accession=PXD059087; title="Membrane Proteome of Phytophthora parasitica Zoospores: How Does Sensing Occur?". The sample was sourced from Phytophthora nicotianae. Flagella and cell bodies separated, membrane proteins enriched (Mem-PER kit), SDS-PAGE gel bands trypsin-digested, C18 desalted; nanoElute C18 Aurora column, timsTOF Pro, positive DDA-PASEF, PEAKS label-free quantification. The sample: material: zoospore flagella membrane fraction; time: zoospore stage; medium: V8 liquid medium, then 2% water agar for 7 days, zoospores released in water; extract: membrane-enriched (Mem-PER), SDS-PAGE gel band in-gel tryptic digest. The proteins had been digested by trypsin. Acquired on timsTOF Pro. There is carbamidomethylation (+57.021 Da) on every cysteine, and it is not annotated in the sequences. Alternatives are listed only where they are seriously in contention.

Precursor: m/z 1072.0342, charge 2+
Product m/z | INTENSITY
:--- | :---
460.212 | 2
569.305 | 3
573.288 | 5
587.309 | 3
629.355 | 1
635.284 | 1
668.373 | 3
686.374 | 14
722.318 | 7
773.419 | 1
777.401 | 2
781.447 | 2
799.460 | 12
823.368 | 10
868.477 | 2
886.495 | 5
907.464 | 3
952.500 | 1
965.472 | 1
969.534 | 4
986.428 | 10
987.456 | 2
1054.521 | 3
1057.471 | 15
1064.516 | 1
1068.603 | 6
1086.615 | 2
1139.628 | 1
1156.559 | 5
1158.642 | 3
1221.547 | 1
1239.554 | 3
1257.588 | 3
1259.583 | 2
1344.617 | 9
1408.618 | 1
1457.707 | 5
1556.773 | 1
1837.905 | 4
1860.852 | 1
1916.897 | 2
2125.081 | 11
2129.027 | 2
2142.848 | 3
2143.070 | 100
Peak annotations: y6 at 635.284, y7 at 722.318, y8 at 823.368, y9 at 986.428, y10 at 1057.471, y12 at 1257.588, y13 at 1344.617, y14 at 1457.707, y15 at 1556.773, y19 at 1916.897, b6 at 587.309, b7 at 686.374, b8 at 799.460, b9 at 886.495, b11 at 1086.615, b7-H2O at 668.373, b8-H2O at 781.447, b9-H2O at 868.477, b10-H2O at 969.534, b11-H2O at 1068.603, b12-H2O at 1139.628, p at 2143.070
Putative peptide: LIDSSAVLSTVAYTSMQDGGK (confidence 99%)
PTMs: none | Chemical formula: C91H151N23O34S | Monoisotopic mass: 2142.0515 Da | Mass error: +1.1 ppm | Matched intensity: 78% | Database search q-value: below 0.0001 | Measured neutral mass: 2142.054 Da | Order taken from the database: D3-A6, T10-V11, M16-K21